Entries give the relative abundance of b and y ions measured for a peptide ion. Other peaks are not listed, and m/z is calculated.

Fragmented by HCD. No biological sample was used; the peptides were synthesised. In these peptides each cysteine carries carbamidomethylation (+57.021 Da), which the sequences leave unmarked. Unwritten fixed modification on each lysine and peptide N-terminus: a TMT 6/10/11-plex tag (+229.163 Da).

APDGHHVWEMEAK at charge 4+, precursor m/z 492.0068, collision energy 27
224.160 [6%] y2++
301.207 [2%] b1
354.202 [3%] y4++
376.276 [50%] y1
377.196 [6%] b8+++
420.210 [16%] b9+++
422.717 [20%] b6++
447.313 [70%] y2
463.891 [3%] b10+++
472.251 [35%] b7++
506.905 [3%] b11+++
513.287 [8%] b3
565.291 [21%] b8++
576.355 [31%] y3
629.812 [100%] b9++
695.332 [28%] b10++
707.367 [10%] b5
759.854 [14%] b11++
844.426 [2%] b6
943.495 [2%] b7

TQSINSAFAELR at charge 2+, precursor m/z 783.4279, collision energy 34
175.119 [49%] y1
288.203 [100%] y2
331.218 [36%] b1
417.246 [4%] y3
459.276 [25%] b2
488.283 [6%] y4
546.308 [21%] b3
618.323 [4%] y11++
635.351 [7%] y5
659.393 [21%] b4
706.388 [7%] y6
773.435 [20%] b5
793.420 [11%] y7
860.468 [16%] b6
907.463 [20%] y8
931.505 [34%] b7
1020.547 [12%] y9
1078.573 [17%] b8
1107.579 [21%] y10
1149.610 [14%] b9
1235.638 [25%] y11
1278.653 [43%] b10
1391.737 [11%] b11

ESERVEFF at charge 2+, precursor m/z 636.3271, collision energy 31
166.086 [29%] y1
313.155 [29%] y2
359.213 [14%] b1
366.198 [36%] b4++
415.732 [7%] b5++
446.245 [21%] b2
480.253 [100%] b6++
553.788 [43%] b7++
575.287 [21%] b3
697.367 [21%] y5
826.409 [21%] y6
913.441 [14%] y7
959.500 [7%] b6

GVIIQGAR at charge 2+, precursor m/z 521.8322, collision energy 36
175.119 [75%] y1
246.156 [4%] y2
287.192 [18%] b1
303.178 [7%] y3
386.260 [48%] b2
431.236 [10%] y4
499.344 [100%] b3
544.320 [18%] y5
612.428 [71%] b4
657.404 [24%] y6
740.487 [33%] b5
756.473 [11%] y7
797.508 [36%] b6
868.545 [25%] b7

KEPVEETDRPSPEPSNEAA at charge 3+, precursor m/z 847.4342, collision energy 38
161.092 [28%] y2
290.135 [2%] y3
294.218 [15%] b1++
358.739 [100%] b2++
404.178 [2%] y4
407.265 [25%] b3++
456.800 [33%] b4++
521.321 [38%] b5++
585.842 [22%] b6++
587.428 [18%] b1
588.262 [18%] y6
636.366 [10%] b7++
693.879 [42%] b8++
716.471 [24%] b2
771.930 [23%] b9++
814.358 [3%] y8
820.456 [1%] b10++
863.972 [9%] b11++
912.592 [2%] b4
977.020 [71%] b13++
998.443 [2%] y10
1025.547 [2%] b14++
1041.635 [3%] b5
1069.062 [14%] b15++
1126.084 [28%] b16++
1154.544 [9%] y11
1170.677 [3%] b6
1190.605 [12%] b17++
1269.571 [2%] y12
1370.618 [2%] y13
1386.752 [8%] b8
1499.661 [2%] y14
1628.703 [1%] y15

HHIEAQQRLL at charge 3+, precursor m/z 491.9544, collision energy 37
132.102 [2%] y1
245.186 [2%] y2
252.648 [52%] b2++
309.190 [11%] b3++
367.229 [100%] b1
373.711 [21%] b4++
401.287 [4%] y3
409.230 [5%] b5++
473.259 [4%] b6++
504.288 [82%] b2
529.346 [11%] y4
537.288 [1%] b7++
554.317 [3%] y9++
617.372 [3%] b3
657.404 [13%] y5
728.441 [36%] y6
746.415 [2%] b4
857.484 [56%] y7
970.568 [10%] y8

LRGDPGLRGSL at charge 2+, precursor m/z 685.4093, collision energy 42
132.102 [4%] y1
219.134 [3%] y2
343.254 [7%] b1
413.243 [2%] b6++
432.257 [2%] y4
469.785 [1%] b7++
499.355 [6%] b2
514.286 [4%] y10++
547.835 [2%] b8++
556.377 [3%] b3
576.346 [1%] b9++
602.362 [1%] y6
619.862 [2%] b10++
671.404 [78%] b4
699.415 [100%] y7
825.478 [2%] b6
938.562 [1%] b7

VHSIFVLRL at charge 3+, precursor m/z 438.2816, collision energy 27
233.652 [24%] b2++
277.168 [48%] b3++
288.203 [3%] y2
324.216 [4%] y5++
329.239 [11%] b1
333.710 [13%] b4++
401.287 [18%] y3
407.245 [9%] b5++
424.274 [1%] y7++
456.779 [2%] b6++
466.298 [26%] b2
500.355 [33%] y4
553.330 [32%] b3
647.424 [100%] y5
666.414 [7%] b4
760.508 [11%] y6
847.540 [7%] y7

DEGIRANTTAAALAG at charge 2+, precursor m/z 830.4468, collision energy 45
147.076 [27%] y2
260.160 [3%] y3
345.197 [65%] b1
474.240 [32%] b2
493.267 [11%] b7++
531.261 [66%] b3
543.791 [15%] b8++
593.831 [35%] y13++
594.315 [75%] b9++
629.833 [100%] b10++
644.345 [58%] b4
665.352 [56%] b11++
700.870 [7%] b12++
800.446 [6%] b5
871.484 [4%] b6
985.526 [7%] b7
1186.654 [6%] y13
1187.622 [4%] b9
1258.659 [6%] b10
1315.696 [5%] y14
1329.696 [7%] b11

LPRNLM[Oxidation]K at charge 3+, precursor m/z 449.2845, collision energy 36
262.159 [4%] y2++
298.708 [46%] b3++
343.254 [90%] b1
355.729 [22%] b4++
376.276 [100%] y1
412.271 [9%] b5++
440.307 [4%] b2
485.789 [3%] b6++
502.300 [16%] y6++
523.311 [20%] y2